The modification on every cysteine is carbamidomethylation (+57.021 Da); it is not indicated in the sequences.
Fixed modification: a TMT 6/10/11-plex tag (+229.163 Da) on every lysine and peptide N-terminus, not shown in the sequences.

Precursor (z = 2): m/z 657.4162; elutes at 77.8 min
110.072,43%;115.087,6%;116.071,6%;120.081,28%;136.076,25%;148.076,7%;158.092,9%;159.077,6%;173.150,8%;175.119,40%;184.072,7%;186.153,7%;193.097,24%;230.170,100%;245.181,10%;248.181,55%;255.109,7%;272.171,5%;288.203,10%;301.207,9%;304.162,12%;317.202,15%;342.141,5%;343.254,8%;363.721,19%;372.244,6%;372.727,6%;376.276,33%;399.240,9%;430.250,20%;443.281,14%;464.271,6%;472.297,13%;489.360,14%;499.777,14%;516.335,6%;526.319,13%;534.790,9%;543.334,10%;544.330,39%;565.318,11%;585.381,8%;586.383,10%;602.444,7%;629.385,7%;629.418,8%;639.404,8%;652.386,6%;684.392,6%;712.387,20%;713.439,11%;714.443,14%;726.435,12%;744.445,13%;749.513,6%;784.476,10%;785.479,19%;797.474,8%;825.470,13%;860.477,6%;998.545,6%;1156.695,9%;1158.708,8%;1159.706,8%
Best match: SFTFILK, probability 99%
PTMs: only the fixed ones | Monoisotopic mass: 1312.8161 Da | Mass error: +1.4 ppm | Intensity explained: 29% | Bond coverage: 6 of 6 | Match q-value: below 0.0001 | Observed mass: 1312.818 Da
Peak identities: y1 376.276 | y2 489.360 | y3 602.444 | y4 749.513 | b1 317.202 | b2 464.271 | b3 565.318 | b4 712.387 | b5 825.470 | a4 684.392 | a5 797.474 | Imm-F 120.081 | cleaved tag 230.170

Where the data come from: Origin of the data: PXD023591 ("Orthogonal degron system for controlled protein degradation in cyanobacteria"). Species: Synechococcus elongatus PCC 7942 = FACHB-805. The study installs and optimizes an orthogonal degron system for inducible, controlled protein degradation in the cyanobacterium Synechococcus elongatus PCC 7942. Proteome-wide effects were assessed by TMT-labelled quantitative proteomics comparing uninduced cultures with cultures induced for 2 h and 4 h, three replicates each, all multiplexed in one run. Experimental condition: strain: PCC 7942; method: TMT labelling, nanoLC-MS/MS Q Exactive HF-X, HCD DDA; mixed conditions: uninduced, 2 h induced, 4 h induced degron system (3 replicates each). Protease used: trypsin.